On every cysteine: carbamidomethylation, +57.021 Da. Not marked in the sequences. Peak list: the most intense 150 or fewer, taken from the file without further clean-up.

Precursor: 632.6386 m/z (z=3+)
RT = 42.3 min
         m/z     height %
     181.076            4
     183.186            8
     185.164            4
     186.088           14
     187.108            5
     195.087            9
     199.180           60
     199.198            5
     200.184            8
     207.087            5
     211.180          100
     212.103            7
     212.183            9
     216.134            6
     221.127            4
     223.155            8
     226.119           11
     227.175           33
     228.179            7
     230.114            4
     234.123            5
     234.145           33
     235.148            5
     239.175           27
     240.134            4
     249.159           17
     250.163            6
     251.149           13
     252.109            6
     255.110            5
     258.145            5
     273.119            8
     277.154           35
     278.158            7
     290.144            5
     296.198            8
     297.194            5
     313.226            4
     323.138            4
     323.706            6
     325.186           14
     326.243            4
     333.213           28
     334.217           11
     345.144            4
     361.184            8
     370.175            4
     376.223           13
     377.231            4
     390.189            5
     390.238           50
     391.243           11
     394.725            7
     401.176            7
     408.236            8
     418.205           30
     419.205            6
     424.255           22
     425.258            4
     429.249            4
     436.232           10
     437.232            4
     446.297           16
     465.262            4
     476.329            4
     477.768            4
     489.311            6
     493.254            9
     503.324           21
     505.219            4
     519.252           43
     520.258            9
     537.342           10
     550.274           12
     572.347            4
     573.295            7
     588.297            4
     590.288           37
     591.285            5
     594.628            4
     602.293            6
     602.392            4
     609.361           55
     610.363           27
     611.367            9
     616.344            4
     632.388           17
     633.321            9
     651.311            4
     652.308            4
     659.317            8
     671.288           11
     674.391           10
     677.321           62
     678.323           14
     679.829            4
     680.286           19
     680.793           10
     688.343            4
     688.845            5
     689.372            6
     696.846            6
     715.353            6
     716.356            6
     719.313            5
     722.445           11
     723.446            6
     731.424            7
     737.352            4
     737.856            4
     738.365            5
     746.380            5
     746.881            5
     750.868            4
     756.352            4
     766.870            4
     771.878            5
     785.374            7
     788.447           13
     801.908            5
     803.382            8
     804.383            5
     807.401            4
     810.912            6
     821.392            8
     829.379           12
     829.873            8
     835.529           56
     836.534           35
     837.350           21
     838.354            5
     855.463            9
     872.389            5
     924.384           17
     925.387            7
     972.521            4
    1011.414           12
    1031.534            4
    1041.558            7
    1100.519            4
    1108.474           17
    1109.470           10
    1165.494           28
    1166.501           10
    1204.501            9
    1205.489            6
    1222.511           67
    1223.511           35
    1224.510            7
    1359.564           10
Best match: [Delta:H(2)C(2)]-VLGQLHGGPSSCSATGADR [0.75]; none of these [0.25]
Marked peaks:
y2+	290.14
y3+	361.18
y4+	418.21
y5+	519.25
y6+	590.29
y7+	677.32
y8+	837.35
y9+	924.38
y10+	1011.41
y11+	1108.47
y12+	1165.49
y13+	1222.51
y14+	1359.56
y14++	680.29
y17++	829.38
b2+	239.18
b3+	296.20
b4+	424.26
b5+	537.34
b6+	674.39
b7+	731.42
b8+	788.45
b8++	394.73
b10+	972.52
y2-NH3+	273.12
y4-NH3+	401.18
y7-H2O+	659.32
y13-H2O+	1204.50
y13-NH3+	1205.49
y14-H2O++	671.29
b10-H2O++	477.77
b11-H2O+	1041.56
a2+	211.18
internal GQ	186.09
internal HG	195.09
internal GGP	212.10
internal LH-CO	223.16
internal ATG	230.11
internal LH	251.15
internal HGG	252.11
internal GQLH	436.23
a2+ M+1	212.18
y4+ M+1	419.21
b4+ M+1	425.26
internal GQLH M+1	437.23
y5+ M+1	520.26
y7+ M+1	678.32
y14++ M+1	680.79
y17++ M+1	829.87
y8+ M+1	838.35
y9+ M+1	925.39
y11+ M+1	1109.47
y12+ M+1	1166.50
y13+ M+1	1223.51
y13+ M+2	1224.51

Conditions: Proteins were cut into peptides with trypsin. Note that the data were acquired on Q Exactive with HCD fragmentation.